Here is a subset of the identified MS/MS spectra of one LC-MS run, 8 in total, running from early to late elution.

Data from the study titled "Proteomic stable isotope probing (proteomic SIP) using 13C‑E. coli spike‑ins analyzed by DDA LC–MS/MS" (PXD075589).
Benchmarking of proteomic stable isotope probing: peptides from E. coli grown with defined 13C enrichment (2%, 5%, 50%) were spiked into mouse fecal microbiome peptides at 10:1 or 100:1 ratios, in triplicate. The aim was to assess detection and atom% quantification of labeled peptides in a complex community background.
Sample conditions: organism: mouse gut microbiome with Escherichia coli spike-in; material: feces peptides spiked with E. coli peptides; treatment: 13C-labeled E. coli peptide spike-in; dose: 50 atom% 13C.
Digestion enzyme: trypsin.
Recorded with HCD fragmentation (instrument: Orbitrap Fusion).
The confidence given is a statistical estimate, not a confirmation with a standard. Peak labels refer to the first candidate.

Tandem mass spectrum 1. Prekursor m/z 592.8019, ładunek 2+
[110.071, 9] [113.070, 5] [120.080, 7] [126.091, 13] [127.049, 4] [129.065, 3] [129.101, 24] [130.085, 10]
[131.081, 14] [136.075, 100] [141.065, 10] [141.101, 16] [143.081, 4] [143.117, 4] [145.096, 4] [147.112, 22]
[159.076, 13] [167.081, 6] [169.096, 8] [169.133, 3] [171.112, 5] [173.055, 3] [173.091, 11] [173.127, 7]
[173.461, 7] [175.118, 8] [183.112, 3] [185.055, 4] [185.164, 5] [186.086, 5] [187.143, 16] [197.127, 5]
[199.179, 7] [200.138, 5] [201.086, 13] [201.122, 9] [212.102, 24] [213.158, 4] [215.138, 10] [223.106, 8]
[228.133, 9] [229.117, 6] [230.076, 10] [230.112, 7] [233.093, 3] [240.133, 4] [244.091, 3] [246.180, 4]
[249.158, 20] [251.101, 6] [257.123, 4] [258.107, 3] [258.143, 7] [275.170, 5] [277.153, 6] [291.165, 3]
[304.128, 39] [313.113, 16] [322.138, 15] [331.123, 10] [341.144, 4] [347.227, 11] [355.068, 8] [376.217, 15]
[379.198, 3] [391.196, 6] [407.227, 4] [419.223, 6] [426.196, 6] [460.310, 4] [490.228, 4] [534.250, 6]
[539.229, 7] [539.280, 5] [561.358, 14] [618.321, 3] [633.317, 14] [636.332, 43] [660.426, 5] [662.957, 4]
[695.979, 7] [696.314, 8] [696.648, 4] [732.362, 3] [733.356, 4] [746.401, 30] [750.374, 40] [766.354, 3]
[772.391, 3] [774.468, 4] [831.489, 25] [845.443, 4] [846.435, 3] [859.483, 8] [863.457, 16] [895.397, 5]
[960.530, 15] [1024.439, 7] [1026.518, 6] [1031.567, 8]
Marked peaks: 147.112 (y(1) +K), 275.170 (y(2) +Q), 376.217 (y(3) +T), 539.280 (y(4) +Y), 636.332 (y(5) +P), 750.374 (y(6) +N), 863.457 (y(7) +I), 1026.518 (y(8) +Y), 159.076 (b(2) +AS), 322.138 (b(3) +Y), 129.101 (y(1)-H2O), 130.085 (y(1)-NH3), 258.143 (y(2)-NH3), 618.321 (y(5)-H2O), 732.362 (y(6)-H2O), 845.443 (y(7)-H2O), 846.435 (y(7)-NH3), 141.065 (b(2)-H2O), 304.128 (b(3)-H2O), 131.081 (a(2)), 391.196 (YIN internal), 490.228 (PYTQ internal), 136.075 (Y immonium)
Sequence: ASYINPYTQK
Confidence: 99%
Next best: nothing close

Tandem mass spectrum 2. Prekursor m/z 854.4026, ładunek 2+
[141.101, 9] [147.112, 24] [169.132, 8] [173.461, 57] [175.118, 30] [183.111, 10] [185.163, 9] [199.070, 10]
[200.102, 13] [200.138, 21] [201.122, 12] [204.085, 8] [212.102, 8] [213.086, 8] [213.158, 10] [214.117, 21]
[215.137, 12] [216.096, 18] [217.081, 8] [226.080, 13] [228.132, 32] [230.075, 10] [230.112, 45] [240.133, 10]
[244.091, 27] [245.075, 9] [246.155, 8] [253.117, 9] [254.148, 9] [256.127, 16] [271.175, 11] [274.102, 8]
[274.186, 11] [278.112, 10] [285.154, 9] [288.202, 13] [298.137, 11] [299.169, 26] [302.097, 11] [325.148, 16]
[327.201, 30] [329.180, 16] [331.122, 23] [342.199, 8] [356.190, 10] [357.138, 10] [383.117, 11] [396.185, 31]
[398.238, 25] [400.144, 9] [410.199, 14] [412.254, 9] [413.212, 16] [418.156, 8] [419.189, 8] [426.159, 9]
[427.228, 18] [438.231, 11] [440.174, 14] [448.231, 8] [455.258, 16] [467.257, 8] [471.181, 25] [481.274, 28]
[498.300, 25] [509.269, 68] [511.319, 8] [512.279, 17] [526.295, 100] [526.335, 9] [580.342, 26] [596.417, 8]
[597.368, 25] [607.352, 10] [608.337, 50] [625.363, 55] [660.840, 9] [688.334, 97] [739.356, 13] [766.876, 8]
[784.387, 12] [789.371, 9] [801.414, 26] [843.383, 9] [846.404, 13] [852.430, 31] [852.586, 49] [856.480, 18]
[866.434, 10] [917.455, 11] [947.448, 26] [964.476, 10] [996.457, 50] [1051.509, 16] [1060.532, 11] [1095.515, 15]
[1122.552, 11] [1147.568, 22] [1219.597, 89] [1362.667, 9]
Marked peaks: 175.118 (y(1) +R), 688.334 (y(7)), 801.414 (y(8) +L), 964.476 (y(9) +Y), 1051.509 (y(10) +S), 1122.552 (y(11) +A), 1219.597 (y(12) +P), 216.096 (b(2) +TN), 331.122 (b(3) +D), 418.156 (b(4) +S), 784.387 (y(8)-NH3), 947.448 (y(9)-NH3), 199.070 (b(2)-NH3), 400.144 (b(4)-H2O), 471.181 (b(5)-H2O), 212.102 (PGG internal), 240.133 (APA internal), 256.127 (SAP internal), 274.102 (DSA internal), 419.189 (PASY internal)
Sequence: TNDSAPASYLPGGSTNR
Confidence: 99%
Next best: nothing close

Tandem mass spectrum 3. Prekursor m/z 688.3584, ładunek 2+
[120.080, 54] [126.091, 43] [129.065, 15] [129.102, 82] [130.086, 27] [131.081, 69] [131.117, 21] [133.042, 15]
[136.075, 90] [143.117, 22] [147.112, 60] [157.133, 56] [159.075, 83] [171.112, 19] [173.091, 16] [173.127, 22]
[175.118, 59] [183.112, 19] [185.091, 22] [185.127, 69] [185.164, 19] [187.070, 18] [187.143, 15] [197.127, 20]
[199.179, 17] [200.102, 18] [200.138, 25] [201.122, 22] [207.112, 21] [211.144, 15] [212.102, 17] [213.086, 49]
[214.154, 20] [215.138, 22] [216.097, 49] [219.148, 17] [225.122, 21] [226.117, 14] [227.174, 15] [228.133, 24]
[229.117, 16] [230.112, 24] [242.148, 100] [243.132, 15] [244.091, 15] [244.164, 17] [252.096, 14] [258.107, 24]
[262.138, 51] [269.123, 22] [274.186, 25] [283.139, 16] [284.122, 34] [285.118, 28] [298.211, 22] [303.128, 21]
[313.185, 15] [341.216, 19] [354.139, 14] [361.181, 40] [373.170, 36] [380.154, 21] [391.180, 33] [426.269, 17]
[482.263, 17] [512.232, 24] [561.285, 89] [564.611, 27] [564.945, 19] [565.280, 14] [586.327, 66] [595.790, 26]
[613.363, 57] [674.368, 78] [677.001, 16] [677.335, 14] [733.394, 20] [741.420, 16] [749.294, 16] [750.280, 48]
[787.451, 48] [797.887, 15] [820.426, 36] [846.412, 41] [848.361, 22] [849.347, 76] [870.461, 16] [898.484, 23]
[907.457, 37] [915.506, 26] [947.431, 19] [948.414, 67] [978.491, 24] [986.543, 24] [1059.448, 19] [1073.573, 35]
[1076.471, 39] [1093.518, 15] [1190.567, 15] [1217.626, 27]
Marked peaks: 147.112 (y(1) +K), 262.138 (y(2) +D), 391.180 (y(3) +E), 561.285 (y(5) +GI), 674.368 (y(6) +L), 787.451 (y(7) +I), 915.506 (y(8) +Q), 986.543 (y(9) +A), 1073.573 (y(10) +S), 1217.626 (y(12) +GS), 159.075 (b(2) +SA), 216.097 (b(3) +G), 303.128 (b(4) +S), 129.102 (y(1)-H2O), 130.086 (y(1)-NH3), 373.170 (y(3)-H2O), 898.484 (y(8)-NH3), 285.118 (b(4)-H2O), 131.081 (a(2)), 313.185 (AQI internal), 426.269 (AQIL internal)
Sequence: SAGSSAQILGIEDK
Confidence: 99%
Next best: nothing close
Probably mixed in: GEPDASSFPSGGLR, charge 2, m/z 688.83; its peaks: 175.118 (y(1)), 187.070 (b(2)), 284.122 (b(3)), 586.327 (y(6)), 733.394 (y(7)), 820.426 (y(8)), 907.457 (y(9)), 978.491 (y(10)), 1093.518 (y(11)), 1190.567 (y(12))

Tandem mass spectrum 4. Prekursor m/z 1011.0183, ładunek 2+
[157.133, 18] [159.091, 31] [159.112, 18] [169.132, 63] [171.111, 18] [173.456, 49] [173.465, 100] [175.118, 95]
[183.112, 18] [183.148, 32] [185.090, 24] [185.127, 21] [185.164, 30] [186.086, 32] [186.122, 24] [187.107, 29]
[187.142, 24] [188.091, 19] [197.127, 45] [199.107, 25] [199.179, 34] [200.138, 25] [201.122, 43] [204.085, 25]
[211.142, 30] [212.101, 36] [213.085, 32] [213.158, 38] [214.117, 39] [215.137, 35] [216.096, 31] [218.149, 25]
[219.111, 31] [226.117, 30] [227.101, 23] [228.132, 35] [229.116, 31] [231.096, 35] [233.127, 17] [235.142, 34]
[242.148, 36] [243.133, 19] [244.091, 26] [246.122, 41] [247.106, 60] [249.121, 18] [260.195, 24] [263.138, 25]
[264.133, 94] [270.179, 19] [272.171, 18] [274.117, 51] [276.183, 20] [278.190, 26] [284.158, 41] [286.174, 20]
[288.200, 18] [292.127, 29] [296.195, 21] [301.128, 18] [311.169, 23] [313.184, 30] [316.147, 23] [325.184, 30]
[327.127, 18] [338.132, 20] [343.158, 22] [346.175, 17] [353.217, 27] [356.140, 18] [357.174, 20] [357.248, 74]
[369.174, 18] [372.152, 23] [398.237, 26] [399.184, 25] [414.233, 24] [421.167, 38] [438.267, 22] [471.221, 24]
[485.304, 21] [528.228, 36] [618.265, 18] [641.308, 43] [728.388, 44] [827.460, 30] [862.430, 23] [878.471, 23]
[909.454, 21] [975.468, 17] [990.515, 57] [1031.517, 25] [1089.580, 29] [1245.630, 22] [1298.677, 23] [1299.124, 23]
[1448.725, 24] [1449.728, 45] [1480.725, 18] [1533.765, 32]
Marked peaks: 260.195 (y(2) +LK), 357.248 (y(3) +P), 485.304 (y(4) +Q), 728.388 (y(6) +DQ), 827.460 (y(7) +V), 990.515 (y(8) +Y), 1089.580 (y(9) +V), 1533.765 (y(13)), 292.127 (b(2) +QY), 274.117 (b(2)-H2O), 372.152 (b(3)-NH3), 471.221 (b(4)-NH3), 264.133 (a(2))
Sequence: QYPVSDELVYVDQQPLK
Confidence: 99%
Next best: nothing close

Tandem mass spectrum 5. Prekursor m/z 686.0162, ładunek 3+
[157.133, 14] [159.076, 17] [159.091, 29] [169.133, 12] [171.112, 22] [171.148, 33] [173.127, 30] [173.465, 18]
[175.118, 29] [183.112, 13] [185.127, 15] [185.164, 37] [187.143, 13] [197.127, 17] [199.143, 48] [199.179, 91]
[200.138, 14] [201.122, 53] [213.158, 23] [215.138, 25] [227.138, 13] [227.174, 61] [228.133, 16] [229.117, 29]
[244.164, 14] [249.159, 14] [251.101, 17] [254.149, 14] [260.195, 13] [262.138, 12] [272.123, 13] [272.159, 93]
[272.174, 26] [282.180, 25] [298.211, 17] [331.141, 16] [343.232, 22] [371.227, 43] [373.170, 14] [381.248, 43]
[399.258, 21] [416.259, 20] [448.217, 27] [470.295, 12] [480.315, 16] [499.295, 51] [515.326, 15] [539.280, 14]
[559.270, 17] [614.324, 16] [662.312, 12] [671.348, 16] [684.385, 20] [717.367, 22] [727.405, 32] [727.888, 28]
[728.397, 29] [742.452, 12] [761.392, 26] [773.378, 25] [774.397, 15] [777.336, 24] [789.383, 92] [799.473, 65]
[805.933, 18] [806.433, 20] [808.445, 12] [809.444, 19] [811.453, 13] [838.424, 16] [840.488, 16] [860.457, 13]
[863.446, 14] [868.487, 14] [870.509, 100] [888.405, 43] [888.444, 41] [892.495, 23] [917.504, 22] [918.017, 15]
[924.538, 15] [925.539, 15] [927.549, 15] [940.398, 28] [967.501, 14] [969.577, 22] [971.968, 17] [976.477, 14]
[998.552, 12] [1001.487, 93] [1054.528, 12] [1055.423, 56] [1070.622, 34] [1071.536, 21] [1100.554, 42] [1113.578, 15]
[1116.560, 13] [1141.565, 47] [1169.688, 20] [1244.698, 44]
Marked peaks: 761.392 (y(7)), 860.457 (y(8) +V), 671.348 (y(13) 2+), 727.888 (y(14) 2+ +I), 805.933 (y(16) 2+ +GV), 863.446 (y(17) 2+ +D), 971.968 (y(19) 2+ +GC[Carbamidomethyl]), 171.112 (b(2) +LG), 331.141 (b(3) +C[Carbamidomethyl]), 806.433 (y(16) 2+ M+1)
Sequence: LGC[Carbamidomethyl]DGVISVASHVAGLQMNK
Confidence: 90%
Next best: nothing close
Probably mixed in: VVVTVAGQVVGLAR, charge 2, m/z 684.42; its peaks: 175.118 (y(1)), 199.143 (b(2)), 298.211 (b(3)), 399.258 (b(4)), 416.259 (y(4)), 515.326 (y(5)), 742.452 (y(7)), 799.473 (y(8)), 870.509 (y(9)), 969.577 (y(10)), 1070.622 (y(11)), 1169.688 (y(12))

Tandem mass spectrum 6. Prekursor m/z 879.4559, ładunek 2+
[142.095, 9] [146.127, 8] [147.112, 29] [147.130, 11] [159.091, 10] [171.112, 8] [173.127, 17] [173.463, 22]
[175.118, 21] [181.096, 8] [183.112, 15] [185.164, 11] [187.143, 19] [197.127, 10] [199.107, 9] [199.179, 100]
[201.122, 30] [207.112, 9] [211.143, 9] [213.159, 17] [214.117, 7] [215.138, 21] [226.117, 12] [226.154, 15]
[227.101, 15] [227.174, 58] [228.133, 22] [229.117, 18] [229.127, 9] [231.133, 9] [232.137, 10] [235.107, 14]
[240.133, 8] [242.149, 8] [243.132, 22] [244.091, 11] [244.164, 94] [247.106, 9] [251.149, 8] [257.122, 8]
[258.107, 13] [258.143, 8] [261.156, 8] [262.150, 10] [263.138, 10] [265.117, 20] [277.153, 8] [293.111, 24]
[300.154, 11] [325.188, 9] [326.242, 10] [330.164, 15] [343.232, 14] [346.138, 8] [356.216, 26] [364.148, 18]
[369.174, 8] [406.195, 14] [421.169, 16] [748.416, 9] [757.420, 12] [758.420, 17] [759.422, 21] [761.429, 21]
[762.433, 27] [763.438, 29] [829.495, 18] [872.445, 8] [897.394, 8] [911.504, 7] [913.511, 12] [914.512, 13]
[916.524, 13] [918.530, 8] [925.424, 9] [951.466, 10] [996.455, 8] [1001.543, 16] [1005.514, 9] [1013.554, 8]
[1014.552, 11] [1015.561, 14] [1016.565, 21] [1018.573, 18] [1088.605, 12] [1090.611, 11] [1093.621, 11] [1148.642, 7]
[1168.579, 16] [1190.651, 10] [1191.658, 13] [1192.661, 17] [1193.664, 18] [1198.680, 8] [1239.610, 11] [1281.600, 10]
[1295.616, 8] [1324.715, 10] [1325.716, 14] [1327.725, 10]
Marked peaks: 147.112 (y(1) +K), 244.164 (y(2) +P), 343.232 (y(3) +V), 748.416 (y(6) +YEL), 1005.514 (y(8) +EQ), 1168.579 (y(9) +Y), 1239.610 (y(10) +A), 227.174 (b(2) +LI), 356.216 (b(3) +E), 226.154 (y(2)-H2O), 199.179 (a(2)), 346.138 (EYA-H2O internal), 364.148 (EYA internal), 406.195 (IEY internal), 421.169 (YEQ internal)
Sequence: LIEYAYEQYELVPK
Confidence: 99%
Next best: nothing close

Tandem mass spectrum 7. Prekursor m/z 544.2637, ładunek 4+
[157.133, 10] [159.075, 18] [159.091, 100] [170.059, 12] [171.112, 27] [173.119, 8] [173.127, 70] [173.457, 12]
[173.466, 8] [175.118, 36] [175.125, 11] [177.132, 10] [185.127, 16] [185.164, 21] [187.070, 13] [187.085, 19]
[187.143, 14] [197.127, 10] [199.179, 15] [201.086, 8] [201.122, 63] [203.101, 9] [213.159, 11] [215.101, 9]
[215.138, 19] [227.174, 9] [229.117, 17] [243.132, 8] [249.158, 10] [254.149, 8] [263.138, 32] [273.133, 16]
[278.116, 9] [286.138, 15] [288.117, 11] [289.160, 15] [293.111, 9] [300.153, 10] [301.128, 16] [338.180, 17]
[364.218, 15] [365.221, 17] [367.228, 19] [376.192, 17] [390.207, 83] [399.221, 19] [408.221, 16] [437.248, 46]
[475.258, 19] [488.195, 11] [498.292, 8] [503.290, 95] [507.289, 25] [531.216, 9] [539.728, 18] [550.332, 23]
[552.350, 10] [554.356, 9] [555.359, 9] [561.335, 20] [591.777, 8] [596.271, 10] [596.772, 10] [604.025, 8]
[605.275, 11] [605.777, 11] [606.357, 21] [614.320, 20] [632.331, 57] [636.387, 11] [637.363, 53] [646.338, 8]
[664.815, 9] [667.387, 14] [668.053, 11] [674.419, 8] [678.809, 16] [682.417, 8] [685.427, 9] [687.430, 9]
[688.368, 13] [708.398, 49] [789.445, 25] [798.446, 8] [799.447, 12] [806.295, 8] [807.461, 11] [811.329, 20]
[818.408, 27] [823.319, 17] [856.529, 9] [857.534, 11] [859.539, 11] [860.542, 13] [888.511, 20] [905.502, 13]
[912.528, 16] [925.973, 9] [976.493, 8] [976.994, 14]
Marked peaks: 175.118 (y(1) +R), 289.160 (y(2) +N), 390.207 (y(3) +T), 503.290 (y(4) +L), 632.331 (y(5) +E), 818.408 (y(6) +W), 187.085 (b(3) 2+ +KDE), 488.195 (b(4) +D), 811.329 (b(6) +WH), 605.275 (b(10) 2+), 678.809 (b(11) 2+ +F), 614.320 (y(5)-H2O), 539.728 (b(9)-H2O 2+), 596.271 (b(10)-H2O 2+), 286.138 (PTS internal), 399.221 (PTSI internal), 159.091 (W immonium), 596.772 (b(10)-H2O 2+ M+1), 605.777 (b(10) 2+ M+1)
Sequence: KDEDWHPTSIFWELTNR
Confidence: 99%
Next best: nothing close

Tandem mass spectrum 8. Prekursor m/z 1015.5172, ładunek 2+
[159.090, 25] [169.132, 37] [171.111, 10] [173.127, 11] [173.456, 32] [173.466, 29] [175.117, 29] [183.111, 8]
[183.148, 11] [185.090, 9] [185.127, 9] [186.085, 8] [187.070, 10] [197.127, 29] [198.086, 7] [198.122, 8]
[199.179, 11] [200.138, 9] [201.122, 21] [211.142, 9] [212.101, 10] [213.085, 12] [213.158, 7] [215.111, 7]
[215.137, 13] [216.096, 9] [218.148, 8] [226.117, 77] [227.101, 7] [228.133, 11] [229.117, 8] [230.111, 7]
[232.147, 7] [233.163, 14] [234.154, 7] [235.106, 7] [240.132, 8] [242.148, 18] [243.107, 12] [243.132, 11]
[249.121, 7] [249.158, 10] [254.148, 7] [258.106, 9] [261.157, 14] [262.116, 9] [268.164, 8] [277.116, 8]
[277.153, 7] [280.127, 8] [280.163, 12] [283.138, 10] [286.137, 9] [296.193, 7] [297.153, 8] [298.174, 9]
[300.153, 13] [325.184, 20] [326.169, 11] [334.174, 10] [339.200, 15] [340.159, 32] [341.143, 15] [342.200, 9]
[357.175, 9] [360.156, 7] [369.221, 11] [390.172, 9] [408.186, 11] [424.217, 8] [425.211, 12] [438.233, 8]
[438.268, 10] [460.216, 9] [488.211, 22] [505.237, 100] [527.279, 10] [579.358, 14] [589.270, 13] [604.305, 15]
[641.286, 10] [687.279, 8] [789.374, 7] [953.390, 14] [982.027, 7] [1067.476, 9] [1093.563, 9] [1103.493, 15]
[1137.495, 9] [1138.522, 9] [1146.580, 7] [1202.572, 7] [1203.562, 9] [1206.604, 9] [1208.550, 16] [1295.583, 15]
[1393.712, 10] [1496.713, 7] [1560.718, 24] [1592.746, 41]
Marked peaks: 175.117 (y(1) +R), 425.211 (y(3) +SY), 953.390 (y(7)), 1208.550 (y(10) +AAI), 1295.583 (y(11) +S), 1592.746 (y(14) +PSL), 242.148 (b(3) +AGI), 339.200 (b(4) +P), 438.268 (b(5) +V), 408.186 (y(3)-NH3)
Sequence: AGIPVPSLSAAISYYDSYR
Confidence: 90%
Next best: nothing close